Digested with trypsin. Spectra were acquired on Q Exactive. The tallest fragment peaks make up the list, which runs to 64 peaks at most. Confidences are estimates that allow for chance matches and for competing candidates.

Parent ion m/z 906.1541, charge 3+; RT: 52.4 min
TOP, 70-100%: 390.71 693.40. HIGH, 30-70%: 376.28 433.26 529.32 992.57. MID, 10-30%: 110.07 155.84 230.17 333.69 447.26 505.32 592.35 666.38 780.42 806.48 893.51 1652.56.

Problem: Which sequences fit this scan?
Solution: (tmt)-LGEHNIVINEGTEQFITSEK(tmt)
Estimated probability: 0.99
Also possible: none

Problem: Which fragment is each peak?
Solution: 693.40 = y4 | 390.71 = b5^2 | 376.28 = y1 | 529.32 = b3 | 992.57 = b7 | 806.48 = y5 | 780.42 = b5 | 230.17 = intact tag | 893.51 = b6 | 447.26 = b6^2 | 592.35 = y3 | 110.07 = immonium H | 666.38 = b4 | 333.69 = b4^2 | 505.32 = y2

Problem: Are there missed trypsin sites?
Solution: No missed cleavages.

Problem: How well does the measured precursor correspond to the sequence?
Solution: Referenced to the computed m/z of 906.1568, the error is -3.0 ppm.

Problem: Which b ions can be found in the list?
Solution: b3, b4, b5, b6 and b7.